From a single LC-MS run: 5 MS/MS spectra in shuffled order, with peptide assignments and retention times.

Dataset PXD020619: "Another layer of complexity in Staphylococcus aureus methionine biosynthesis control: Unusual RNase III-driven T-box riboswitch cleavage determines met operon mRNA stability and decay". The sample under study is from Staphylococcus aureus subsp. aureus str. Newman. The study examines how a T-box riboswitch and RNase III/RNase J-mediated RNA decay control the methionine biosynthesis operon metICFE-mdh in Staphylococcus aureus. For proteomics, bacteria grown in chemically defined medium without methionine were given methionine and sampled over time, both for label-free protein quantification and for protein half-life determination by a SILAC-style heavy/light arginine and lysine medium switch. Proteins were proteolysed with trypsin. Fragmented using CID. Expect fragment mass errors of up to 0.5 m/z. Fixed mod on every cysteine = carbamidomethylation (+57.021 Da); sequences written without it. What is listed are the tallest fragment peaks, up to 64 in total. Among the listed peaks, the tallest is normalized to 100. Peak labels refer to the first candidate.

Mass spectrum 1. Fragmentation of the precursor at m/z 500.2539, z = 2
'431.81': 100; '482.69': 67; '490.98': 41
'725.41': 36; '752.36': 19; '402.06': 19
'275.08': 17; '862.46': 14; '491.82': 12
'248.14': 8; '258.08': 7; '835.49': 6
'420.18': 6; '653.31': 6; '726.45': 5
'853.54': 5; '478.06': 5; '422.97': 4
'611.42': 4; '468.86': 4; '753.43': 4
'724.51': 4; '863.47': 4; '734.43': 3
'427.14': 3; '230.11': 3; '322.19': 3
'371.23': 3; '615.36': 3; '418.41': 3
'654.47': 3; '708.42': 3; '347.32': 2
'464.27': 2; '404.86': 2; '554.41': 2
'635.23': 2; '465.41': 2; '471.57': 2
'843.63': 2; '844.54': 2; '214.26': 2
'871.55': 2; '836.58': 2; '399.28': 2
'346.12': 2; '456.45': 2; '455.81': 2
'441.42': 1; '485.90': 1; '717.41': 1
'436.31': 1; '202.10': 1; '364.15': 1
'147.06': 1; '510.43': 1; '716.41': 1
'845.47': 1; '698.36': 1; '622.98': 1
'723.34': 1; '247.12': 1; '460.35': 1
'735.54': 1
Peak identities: y(2)-H2O 230.11, y(2) 248.14, b(2)-NH3 258.08, b(2) 275.08, y(3) 347.32, b(3)-H2O 371.23, y(7)(2+) 431.81, p-H2O(2+) 490.98, y(5) 611.42, b(5) 653.31, b(5) iso1 654.47, y(6)-NH3 708.42, y(6) 725.41, y(6) iso1 726.45, b(6)-H2O 734.43, b(6)-H2O iso1 735.54, b(6) 752.36, b(6) iso1 753.43, b(7)-H2O 835.49, b(7)-H2O iso1 836.58, b(7) 853.54, y(7) 862.46, y(7) iso1 863.47
Proposed peptide: HHNTYVTK 99%
RT: 13.5 min

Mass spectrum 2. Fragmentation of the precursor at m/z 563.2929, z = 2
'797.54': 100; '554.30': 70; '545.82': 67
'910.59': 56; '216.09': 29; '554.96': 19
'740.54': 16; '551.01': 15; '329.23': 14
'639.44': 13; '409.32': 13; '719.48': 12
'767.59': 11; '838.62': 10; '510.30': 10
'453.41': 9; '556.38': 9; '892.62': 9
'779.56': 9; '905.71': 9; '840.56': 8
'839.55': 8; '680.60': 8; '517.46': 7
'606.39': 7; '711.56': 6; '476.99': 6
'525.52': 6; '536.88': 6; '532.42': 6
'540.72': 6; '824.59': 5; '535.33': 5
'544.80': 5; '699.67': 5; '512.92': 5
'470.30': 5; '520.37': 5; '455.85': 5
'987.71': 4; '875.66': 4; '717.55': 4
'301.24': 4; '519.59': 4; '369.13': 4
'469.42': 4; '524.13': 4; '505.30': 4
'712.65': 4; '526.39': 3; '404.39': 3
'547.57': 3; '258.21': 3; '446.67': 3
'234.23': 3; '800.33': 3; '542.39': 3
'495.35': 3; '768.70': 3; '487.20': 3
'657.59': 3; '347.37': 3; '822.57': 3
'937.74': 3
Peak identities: b(2) 216.09, y(2) 234.23, a(3) 301.24, b(3) 329.23, y(3) 347.37, b(4)-NH3 369.13, b(5)-H2O 469.42, b(5)-NH3 470.30, b(5) 487.20, y(4) 510.30, p-H2O(2+) 554.30, y(5) 639.44, y(6) 740.54, b(7) or y(7)-H2O 779.56, y(7) 797.54, b(8) 892.62, y(8) 910.59
Proposed peptide: TNIGTEYLSK 99%
RT: 59.0 min

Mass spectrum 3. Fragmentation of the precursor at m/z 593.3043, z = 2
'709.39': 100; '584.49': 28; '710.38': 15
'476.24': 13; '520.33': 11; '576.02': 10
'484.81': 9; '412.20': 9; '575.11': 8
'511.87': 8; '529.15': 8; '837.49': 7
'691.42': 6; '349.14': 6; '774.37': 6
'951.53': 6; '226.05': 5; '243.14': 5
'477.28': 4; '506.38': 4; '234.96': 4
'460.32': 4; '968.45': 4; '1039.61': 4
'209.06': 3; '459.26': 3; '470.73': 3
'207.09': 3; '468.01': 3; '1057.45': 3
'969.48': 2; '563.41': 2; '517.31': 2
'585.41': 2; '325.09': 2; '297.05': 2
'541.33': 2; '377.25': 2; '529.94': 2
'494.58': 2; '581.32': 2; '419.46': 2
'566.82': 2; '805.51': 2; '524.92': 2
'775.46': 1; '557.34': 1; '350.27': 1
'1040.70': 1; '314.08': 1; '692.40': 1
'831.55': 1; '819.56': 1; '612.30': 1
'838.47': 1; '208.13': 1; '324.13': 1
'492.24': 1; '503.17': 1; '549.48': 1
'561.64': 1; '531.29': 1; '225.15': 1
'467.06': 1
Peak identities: a(2) 207.09, b(3) 349.14, b(3) iso1 350.27, y(4) 412.20, b(4)-H2O 459.26, b(4)-NH3 460.32, y(9)(2+) 476.24, b(4) 477.28, b(9)(2+) 484.81, y(10)(2+) 511.87, b(10)(2+) 520.33, p-H2O(2+) 584.49, y(7)-H2O 691.42, y(7) 709.39, y(7) iso1 710.38, b(7) 774.37, b(7) iso1 775.46, y(8) 837.49, y(8) iso1 838.47, b(9) 968.45, b(9) iso1 969.48, b(10) 1039.61, b(10) iso1 1040.70
Proposed peptide: YANKPAEGHAK 99%
RT: 12.6 min

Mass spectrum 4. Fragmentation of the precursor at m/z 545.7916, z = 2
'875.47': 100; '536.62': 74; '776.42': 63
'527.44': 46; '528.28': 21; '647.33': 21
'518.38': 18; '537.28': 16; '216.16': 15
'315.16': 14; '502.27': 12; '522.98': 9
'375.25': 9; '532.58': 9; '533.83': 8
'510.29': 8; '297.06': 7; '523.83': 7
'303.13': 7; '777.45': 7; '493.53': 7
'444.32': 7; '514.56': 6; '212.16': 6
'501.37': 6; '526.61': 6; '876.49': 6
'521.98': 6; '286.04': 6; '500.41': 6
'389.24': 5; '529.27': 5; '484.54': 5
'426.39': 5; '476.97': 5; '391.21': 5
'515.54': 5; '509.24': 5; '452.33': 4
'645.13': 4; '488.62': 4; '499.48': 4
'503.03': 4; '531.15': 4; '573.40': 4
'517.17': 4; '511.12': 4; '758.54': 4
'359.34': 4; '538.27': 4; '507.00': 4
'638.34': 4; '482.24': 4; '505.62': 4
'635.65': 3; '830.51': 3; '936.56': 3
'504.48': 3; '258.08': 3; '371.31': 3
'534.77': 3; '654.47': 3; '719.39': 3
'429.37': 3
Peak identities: b(2) 216.16, b(3) 315.16, y(3)-H2O 371.31, y(3) 389.24, b(4) 444.32, y(4)-NH3 501.37, y(8)(2+) 502.27, y(4) 518.38, p-H2O(2+) 536.62, b(5) 573.40, y(5) 647.33, y(6) 776.42, y(6) iso1 777.45, y(7) 875.47, y(7) iso1 876.49
Proposed peptide: SKVEEETLR 99%
RT: 25.9 min

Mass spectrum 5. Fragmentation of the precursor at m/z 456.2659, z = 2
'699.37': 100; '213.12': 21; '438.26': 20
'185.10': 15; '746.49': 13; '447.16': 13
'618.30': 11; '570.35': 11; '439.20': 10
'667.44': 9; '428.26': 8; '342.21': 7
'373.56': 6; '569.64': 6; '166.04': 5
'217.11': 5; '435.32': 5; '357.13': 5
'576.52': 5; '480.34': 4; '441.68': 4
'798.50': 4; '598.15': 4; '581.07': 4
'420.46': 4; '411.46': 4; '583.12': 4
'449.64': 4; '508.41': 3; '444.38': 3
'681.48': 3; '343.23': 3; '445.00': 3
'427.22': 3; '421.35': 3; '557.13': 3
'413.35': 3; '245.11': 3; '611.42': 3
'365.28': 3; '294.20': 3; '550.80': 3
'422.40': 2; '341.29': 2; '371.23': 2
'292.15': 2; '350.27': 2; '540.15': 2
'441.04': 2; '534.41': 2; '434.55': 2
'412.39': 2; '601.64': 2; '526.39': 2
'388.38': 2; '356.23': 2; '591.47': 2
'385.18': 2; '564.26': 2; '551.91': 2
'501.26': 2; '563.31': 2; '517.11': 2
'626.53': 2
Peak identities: y(1) 166.04, a(2) 185.10, b(2) 213.12, y(2) 294.20, b(3) 342.21, b(4)-NH3 438.26, p-H2O(2+) 447.16, y(4) 570.35, b(5) 618.30, y(5) 699.37, b(6) 746.49, y(6) 798.50
Proposed peptide: LVELYKF 98%
RT: 91.7 min